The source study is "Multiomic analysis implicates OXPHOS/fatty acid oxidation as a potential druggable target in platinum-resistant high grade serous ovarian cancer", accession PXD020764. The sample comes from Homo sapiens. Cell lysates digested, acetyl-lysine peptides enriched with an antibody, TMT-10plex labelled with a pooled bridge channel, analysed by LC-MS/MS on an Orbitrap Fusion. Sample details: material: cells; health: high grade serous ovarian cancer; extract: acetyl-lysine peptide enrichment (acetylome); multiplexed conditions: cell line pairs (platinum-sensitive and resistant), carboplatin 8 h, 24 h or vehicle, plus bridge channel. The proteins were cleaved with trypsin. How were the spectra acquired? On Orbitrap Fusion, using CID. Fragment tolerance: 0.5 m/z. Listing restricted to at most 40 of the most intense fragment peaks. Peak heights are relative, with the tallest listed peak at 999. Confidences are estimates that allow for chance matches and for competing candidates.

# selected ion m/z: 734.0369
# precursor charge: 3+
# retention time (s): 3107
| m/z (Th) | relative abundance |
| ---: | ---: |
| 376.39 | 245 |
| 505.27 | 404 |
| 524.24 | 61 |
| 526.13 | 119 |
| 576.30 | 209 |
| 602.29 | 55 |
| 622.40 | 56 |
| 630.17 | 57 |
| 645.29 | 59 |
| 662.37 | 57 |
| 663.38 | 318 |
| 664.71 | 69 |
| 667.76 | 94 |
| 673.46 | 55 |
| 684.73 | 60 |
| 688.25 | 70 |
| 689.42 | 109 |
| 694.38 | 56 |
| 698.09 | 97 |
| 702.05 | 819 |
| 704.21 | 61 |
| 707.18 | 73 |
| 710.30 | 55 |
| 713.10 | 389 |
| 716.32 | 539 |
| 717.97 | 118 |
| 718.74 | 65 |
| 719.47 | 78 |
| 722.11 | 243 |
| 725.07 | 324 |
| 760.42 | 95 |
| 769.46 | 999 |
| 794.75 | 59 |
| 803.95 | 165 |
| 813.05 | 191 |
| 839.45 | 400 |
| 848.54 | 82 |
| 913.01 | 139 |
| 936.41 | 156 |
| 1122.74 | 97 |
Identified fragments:
| m/z | ion |
|---|---|
| 376.39 | y(1) |
| 505.27 | y(2) |
| 576.30 | y(3) |
| 663.38 | y(4) |
| 717.97 | y(10)++ |
| 622.40 | b(3) |
| 936.41 | b(6) |
| 769.46 | b(11)++ |
| 813.05 | b(12)++ |
| 848.54 | b(13)++ |
| 913.01 | b(14)++ |
| 645.29 | y(4)-H2O |
| 725.07 | b(10)-H2O++ |
| 760.42 | b(11)-H2O++ |
| 803.95 | b(12)-H2O++ |
| 839.45 | b(13)-H2O++ |
Candidate sequences: {"[TMT6plex]-NDYSGK[Acetyl]WTDQASAEK[TMT6plex]": "confident"}
Modifications: a TMT 6/10/11-plex tag on the N-terminus, acetylation on K6 and a TMT 6/10/11-plex tag on K15
Formula: C90[13C]8H148N22[15N]2O33
Backbone bonds with an ion: 7 of 14
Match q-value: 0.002
Species: Homo sapiens
Measured neutral mass: 2199.089 Da